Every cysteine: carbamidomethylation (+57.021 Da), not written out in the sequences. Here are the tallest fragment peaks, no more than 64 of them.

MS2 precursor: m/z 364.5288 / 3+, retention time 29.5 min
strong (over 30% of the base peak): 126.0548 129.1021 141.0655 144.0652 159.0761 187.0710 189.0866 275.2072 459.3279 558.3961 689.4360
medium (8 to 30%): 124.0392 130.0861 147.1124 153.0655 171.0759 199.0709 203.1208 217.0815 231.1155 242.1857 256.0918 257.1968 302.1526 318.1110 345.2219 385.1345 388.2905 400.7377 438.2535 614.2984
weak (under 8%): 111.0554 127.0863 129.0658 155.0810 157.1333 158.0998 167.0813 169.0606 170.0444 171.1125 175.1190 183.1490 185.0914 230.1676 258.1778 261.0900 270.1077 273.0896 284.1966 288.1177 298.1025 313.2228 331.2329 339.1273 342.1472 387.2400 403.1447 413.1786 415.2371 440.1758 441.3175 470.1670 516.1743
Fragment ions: 129.1021 is y1-H2O | 130.0861 is y1-NH3 | 141.0655 is internal-TG-H2O | 147.1124 is y1 | 159.0761 is internal-TG | 169.0606 is internal-GE-H2O | 171.1125 is internal-VA | 187.0710 is internal-GE | 189.0866 is a2 | 199.0709 is b2-H2O | 203.1208 is internal-MV-CO | 217.0815 is b2 | 230.1676 is y4 2+ | 231.1155 is internal-MV | 242.1857 is internal-LK | 256.0918 is b3-H2O | 257.1968 is y2-H2O | 258.1778 is y2-NH3 | 261.0900 is internal-EM | 270.1077 is internal-TGE-H2O | 275.2072 is y2 | 284.1966 is internal-VAL | 288.1177 is internal-TGE | 302.1526 is internal-MVA | 313.2228 is internal-ALK | 318.1110 is internal-GEM | 345.2219 is y6 2+ | 385.1345 is b4-H2O | 388.2905 is y3 | 400.7377 is y7-H2O 2+ | 403.1447 is b4 | 415.2371 is internal-MVAL | 438.2535 is y8 2+ | 441.3175 is y4-H2O | 459.3279 is y4 | 516.1743 is b5-H2O | 558.3961 is y5 | 689.4360 is y6
Peptide: DTGEMVALKK
Reliability: secure
Mods: none; Calculated monoisotopic mass: 1090.5692 Da; Mass error: -4.3 ppm; Bonds covered: 7 of 9; Source protein: Cyclin-dependent kinase 13 (CDK13, Q14004); Neutral mass: 1090.565 Da; Residues whose order the peaks leave open: D1-T2, G3-E4

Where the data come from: The sample was obtained from Homo sapiens. enzyme=trypsin. Fragmentation technique: HCD.